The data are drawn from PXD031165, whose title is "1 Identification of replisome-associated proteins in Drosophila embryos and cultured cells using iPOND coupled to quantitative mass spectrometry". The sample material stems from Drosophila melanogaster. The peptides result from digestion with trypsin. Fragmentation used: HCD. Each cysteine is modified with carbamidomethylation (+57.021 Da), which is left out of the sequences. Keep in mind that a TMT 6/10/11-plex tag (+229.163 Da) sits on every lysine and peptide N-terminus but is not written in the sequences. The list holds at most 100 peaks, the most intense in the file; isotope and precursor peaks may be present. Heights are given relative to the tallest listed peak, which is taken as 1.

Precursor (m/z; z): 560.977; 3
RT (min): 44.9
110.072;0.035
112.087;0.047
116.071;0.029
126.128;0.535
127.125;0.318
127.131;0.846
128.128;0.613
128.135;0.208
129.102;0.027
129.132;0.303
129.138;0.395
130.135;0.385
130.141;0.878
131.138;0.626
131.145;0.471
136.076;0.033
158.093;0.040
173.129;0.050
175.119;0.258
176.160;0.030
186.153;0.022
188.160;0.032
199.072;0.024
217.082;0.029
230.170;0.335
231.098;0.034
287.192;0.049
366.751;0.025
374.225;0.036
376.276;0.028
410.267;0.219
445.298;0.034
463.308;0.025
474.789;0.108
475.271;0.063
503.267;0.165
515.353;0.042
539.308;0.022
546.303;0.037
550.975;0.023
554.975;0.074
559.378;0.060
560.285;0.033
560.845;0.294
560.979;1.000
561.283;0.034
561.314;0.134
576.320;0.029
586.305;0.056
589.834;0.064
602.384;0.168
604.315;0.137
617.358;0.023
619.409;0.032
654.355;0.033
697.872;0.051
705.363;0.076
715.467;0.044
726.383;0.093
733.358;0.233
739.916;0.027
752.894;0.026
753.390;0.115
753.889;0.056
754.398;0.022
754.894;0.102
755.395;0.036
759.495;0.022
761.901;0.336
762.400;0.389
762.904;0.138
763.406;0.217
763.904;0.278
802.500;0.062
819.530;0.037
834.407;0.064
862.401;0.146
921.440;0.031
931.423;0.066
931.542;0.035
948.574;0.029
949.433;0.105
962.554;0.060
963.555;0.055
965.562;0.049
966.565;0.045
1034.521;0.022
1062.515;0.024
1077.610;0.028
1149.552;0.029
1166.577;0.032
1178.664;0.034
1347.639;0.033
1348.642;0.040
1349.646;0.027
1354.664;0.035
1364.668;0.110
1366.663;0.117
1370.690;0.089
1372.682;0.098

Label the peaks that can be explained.
y1 = 175.119 | y3 = 619.409 | y4(2+) = 366.751 | y5 = 819.530 | y5(2+) = 410.267 | y6 = 948.574 | y6(2+) = 474.789 | y7 = 1077.610 | y7(2+) = 539.308 | y8 = 1178.664 | y8(2+) = 589.834 | y9(2+) = 654.355 | y10(2+) = 697.872 | b1 = 287.192 | b2 = 374.225 | b3 = 503.267 | b4 = 604.315 | b5 = 733.358 | b6 = 862.401 | b7 = 949.433 | b8 = 1062.515 | b9 = 1149.552 | y1-NH3 = 158.093 | y2-NH3 = 515.353 | y3-NH3 = 602.384 | y4-NH3 = 715.467 | y5-NH3 = 802.500 | y6-NH3 = 931.542 | b4-H2O = 586.305 | b7-H2O = 931.423 | a3 = 475.271 | a4 = 576.320 | a5 = 705.363 | a6 = 834.407 | a7 = 921.440 | a8 = 1034.521 | precursor-H2O(3+) = 554.975 | precursor(3+) = 560.979 | int(SE-H2O) = 199.072 | int(SE) = 217.082 | int(ET) = 231.098 | int(SK) = 445.298 | Imm-R-NH3 = 112.087 | tag ion = 230.170 | reporter ion = 126.128 | reporter ion = 127.125 | reporter ion = 127.131 | reporter ion = 128.128 | reporter ion = 128.135 | reporter ion = 129.132 | reporter ion = 129.138 | reporter ion = 130.135 | reporter ion = 130.141 | reporter ion = 131.138 | reporter ion = 131.145 | precursor(3+) M+1 = 561.314

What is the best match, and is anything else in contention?
GSETEESLSKR, almost certain

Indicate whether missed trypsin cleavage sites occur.
1; cleavage was missed after K10.

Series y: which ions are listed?
y1, y3, y4, y5, y6, y7, y8, y9 and y10.